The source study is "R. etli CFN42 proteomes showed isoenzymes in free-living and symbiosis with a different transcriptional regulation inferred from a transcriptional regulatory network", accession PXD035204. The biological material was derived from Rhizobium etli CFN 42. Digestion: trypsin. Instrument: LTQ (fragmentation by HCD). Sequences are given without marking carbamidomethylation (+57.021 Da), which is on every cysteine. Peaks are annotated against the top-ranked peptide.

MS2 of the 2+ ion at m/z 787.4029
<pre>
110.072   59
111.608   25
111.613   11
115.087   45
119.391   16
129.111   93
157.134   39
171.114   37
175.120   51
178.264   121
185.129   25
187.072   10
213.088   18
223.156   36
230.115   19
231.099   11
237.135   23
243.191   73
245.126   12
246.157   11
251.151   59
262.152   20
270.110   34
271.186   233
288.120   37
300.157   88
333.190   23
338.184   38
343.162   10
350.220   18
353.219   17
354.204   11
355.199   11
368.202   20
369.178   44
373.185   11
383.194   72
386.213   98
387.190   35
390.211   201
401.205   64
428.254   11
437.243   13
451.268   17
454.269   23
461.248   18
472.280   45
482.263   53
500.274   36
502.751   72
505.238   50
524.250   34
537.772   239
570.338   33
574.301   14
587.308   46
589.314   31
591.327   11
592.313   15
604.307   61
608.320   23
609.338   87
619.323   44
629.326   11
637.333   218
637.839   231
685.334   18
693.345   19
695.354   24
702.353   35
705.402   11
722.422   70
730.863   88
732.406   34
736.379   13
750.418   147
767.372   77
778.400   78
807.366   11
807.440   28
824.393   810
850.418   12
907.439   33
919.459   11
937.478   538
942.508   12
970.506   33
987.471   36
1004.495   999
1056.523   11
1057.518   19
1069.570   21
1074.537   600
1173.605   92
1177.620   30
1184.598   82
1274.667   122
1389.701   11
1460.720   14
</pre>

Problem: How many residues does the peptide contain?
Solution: Residue count: 14.

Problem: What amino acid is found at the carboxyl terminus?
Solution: Arginine, R.

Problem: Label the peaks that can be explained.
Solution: 110.07 = immonium H, 171.11 = b2, 175.12 = y1, 187.07 = internal GE, 213.09 = internal ET-H2O, 223.16 = internal HL-CO, 231.10 = internal ET, 237.14 = internal VH, 245.13 = y2-NH3, 251.15 = internal HL, 262.15 = y2, 270.11 = internal GET-H2O, 288.12 = internal GET, 300.16 = b3, 338.18 = internal TVH, 343.16 = internal VDQ, 350.22 = internal VHL, 373.19 = y3-NH3, 383.19 = b4-H2O, 387.19 = internal GETV, 390.21 = y3, 401.21 = b4, 451.27 = internal TVHL, 472.28 = a5, 482.26 = b5-H2O, 500.27 = b5, 505.24 = y4, 537.77 = y9^2, 587.31 = y10^2, 604.31 = y5, 609.34 = a6, 619.32 = b6-H2O, 637.33 = b6, 693.35 = y12-H2O^2, 702.35 = y12^2, 722.42 = a7, 730.86 = y13^2, 732.41 = b7-H2O, 750.42 = b7, 767.37 = y6, 778.40 = p-H2O^2, 807.37 = y7-NH3, 807.44 = b8, 824.39 = y7, 919.46 = y8-H2O, 937.48 = y8, 942.51 = a9, 970.51 = b9, 1056.52 = y9-H2O, 1057.52 = y9-NH3, 1069.57 = b10, 1074.54 = y9, 1173.61 = y10, 1184.60 = b11, 1460.72 = y13

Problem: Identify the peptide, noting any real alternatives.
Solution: IGETVHLGYVDQSR - 99%

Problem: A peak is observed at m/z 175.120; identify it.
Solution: m/z: 175.120 | Ion: y1 | Description: the last residue (R), charge 1+

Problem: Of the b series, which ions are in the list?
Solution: b2, b3, b4, b5, b6, b7, b8, b9, b10 and b11.

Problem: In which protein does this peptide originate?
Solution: Energy-dependent translational throttle protein EttA (ettA, Q2K695), residues 376 to 389.

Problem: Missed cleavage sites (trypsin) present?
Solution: The peptide contains none.